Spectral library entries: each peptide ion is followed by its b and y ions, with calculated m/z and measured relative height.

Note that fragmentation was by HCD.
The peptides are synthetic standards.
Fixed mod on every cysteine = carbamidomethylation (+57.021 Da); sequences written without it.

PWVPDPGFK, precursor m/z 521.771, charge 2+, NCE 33
[
147.113 10 y1
284.139 72 b2
294.181 7 y2
351.203 5 y3
383.208 30 b3
448.255 100 y4
563.282 2 y5
595.287 8 b5
660.335 31 y6
759.404 18 y7
945.483 7 y8
]

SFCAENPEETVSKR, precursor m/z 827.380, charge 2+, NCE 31
[
175.119 14 y1
235.108 8 b2
390.246 10 y3
395.138 18 b3
466.175 9 b4
530.275 5 y9++
590.362 9 y5
595.218 6 b5
710.330 24 y12++
719.405 6 y6
783.865 5 y13++
848.447 6 y7
945.500 100 y8
1059.543 45 y9
1188.585 28 y10
1259.623 27 y11
1419.653 9 y12
]

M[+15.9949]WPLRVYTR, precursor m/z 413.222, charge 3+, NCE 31
[
175.119 14 y1
276.167 4 y2
347.703 3 y5++
404.245 4 y6++
439.230 5 y3
452.772 100 y7++
538.298 6 y4
545.811 13 y8++
]

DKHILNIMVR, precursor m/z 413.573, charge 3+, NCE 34
[
175.119 48 y1
191.098 2 b3++
244.129 5 b2
247.640 1 b4++
259.660 2 y4++
274.187 38 y2
304.182 2 b5++
361.203 4 b6++
381.188 20 b3
405.228 100 y3
417.745 1 b7++
494.272 24 b4
498.295 1 y8++
518.312 30 y4
562.342 2 y9++
607.356 13 b5
632.355 30 y5
721.399 6 b6
745.439 4 y6
834.483 1 b7
858.523 1 y7
]

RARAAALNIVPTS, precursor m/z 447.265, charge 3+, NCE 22
[
106.050 2 y1
207.098 1 y2
304.150 25 y3
355.725 1 b7++
403.219 1 y4
412.746 5 b8++
455.284 5 b4
469.288 26 b9++
518.822 100 b10++
567.349 1 b11++
617.873 7 b12++
937.569 1 b9
]

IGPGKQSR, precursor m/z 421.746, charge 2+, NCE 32
[
171.113 9 b2
175.119 20 y1
259.656 2 y4++
262.151 4 y2
288.167 4 y5++
325.187 1 b4
336.693 84 y6++
365.204 100 y7++
390.210 14 y3
518.305 9 y4
575.326 39 y5
672.379 20 y6
729.400 24 y7
]

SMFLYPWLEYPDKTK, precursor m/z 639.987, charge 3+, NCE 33
[
147.113 6 y1
219.080 53 b2
248.160 9 y2
294.671 3 y5++
366.148 23 b3
376.203 2 y6++
376.255 14 y3
479.232 3 b4
491.282 3 y4
497.266 1 y8++
588.335 48 y5
590.306 11 y9++
638.832 100 y10++
642.296 1 b5
720.364 42 y11++
739.348 1 b6
751.398 30 y6
776.906 3 y12++
850.440 7 y13++
880.441 29 y7
993.525 36 y8
1179.604 18 y9
1276.657 44 y10
1439.721 4 y11
]

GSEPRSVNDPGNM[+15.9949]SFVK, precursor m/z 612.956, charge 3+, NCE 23
[
145.061 5 b2
147.113 7 y1
246.181 3 y2
274.103 3 b3
357.182 2 b7++
371.184 2 y6++
393.250 1 y3
399.694 1 y7++
414.204 3 b8++
448.221 100 y8++
471.717 18 b9++
480.282 3 y4
505.734 12 y9++
520.244 5 b10++
527.257 1 b5
548.755 4 b11++
562.756 3 y10++
605.776 2 b12++
614.289 1 b6
627.317 4 y5
679.294 3 b13++
713.358 6 b7
722.810 1 b14++
733.856 1 y13++
741.360 7 y6
782.383 40 y14++
796.344 2 b15++
798.381 19 y7
827.401 9 b8
845.878 4 b16++
846.904 10 y15++
895.434 37 y8
942.428 44 b9
1010.461 4 y9
1096.502 1 b11
1124.504 2 y10
]

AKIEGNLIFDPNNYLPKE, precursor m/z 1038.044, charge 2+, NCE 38
[
200.139 47 b2
276.155 54 y2
313.223 26 b3
373.208 100 y3
442.266 11 b4
486.292 14 y4
499.287 13 b5
613.330 7 b6
649.356 4 y5
726.414 14 b7
763.398 2 y6
839.499 12 b8
974.494 27 y8
986.567 6 b9
1089.521 4 y9
1101.594 20 b10
1236.589 5 y10
1426.733 3 b13
]

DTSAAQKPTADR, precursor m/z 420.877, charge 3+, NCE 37
[
175.119 34 y1
181.095 2 y3++
217.082 7 b2
280.145 5 y5++
290.146 2 y2
344.193 2 y6++
361.183 5 y3
443.741 2 y8++
462.231 14 y4
479.259 2 y9++
522.775 1 y10++
559.283 100 y5
687.378 19 y6
799.394 1 b8
815.437 6 y7
886.474 5 y8
]

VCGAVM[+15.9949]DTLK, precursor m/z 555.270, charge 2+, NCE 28
[
147.113 4 y1
260.106 39 b2
260.197 2 y2
317.128 8 b3
361.245 4 y3
361.691 1 y6++
388.165 8 b4
397.210 1 y7++
425.721 1 y8++
476.271 4 y4
487.233 1 b5
505.736 76 y9++
623.307 14 y5
634.269 1 b6
722.375 17 y6
749.296 1 b7
793.412 11 y7
850.434 100 y8
963.427 1 b9
1010.465 15 y9
]

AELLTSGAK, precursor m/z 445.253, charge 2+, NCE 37
[
147.113 29 y1
201.087 100 b2
218.150 17 y2
275.171 35 y3
288.671 1 y6++
314.171 11 b3
362.203 62 y4
463.251 91 y5
576.335 62 y6
689.419 58 y7
818.462 4 y8
]